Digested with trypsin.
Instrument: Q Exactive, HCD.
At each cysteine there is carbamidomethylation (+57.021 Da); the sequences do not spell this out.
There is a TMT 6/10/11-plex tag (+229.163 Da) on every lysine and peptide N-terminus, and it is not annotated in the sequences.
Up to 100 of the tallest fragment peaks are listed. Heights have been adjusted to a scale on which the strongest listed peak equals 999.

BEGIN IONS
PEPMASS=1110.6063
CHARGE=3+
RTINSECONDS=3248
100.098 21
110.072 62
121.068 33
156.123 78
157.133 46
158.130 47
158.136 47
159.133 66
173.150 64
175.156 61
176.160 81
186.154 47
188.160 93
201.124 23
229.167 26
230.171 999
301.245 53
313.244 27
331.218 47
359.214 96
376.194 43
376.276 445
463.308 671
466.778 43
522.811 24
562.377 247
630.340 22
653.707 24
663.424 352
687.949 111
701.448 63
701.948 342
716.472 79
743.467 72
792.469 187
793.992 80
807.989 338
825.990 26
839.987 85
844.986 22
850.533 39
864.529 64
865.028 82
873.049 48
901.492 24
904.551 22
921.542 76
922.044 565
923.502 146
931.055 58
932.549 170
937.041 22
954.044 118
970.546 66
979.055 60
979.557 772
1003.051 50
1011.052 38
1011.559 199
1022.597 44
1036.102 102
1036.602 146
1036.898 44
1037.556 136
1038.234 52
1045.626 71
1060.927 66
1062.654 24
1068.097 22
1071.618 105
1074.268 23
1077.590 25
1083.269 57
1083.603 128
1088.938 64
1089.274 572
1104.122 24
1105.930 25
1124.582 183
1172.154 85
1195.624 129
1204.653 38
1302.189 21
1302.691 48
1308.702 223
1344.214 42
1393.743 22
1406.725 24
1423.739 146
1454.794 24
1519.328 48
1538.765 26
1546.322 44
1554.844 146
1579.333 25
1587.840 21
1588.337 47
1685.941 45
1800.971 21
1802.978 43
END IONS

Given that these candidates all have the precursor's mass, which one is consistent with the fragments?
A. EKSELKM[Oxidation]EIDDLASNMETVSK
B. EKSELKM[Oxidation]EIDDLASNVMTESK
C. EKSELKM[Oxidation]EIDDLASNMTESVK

The answer is EKSELKM[Oxidation]EIDDLASNMETVSK, option A. The counts of b and y ions that match are 22 for A, 19 for B and 20 for C.

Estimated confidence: very strong, 99%
Explained peaks: 230.17 [whole tag], 331.22 [a1], 359.21 [b1], 376.28 [y1], 463.31 [y2], 466.78 [b4++], 562.38 [y3], 663.42 [y4], 701.95 [b6++], 716.47 [b2], 792.47 [y5], 839.99 [b8++], 904.55 [a4], 923.50 [y6], 932.55 [b4], 954.04 [b10++], 1003.05 [b11-NH3++], 1011.56 [b11++], 1037.56 [y7], 1045.63 [b5], 1068.10 [b12++], 1089.27 [precursor-CH4SO+++], 1124.58 [y8], 1195.62 [y9], 1308.70 [y10], 1423.74 [y11], 1538.77 [y12]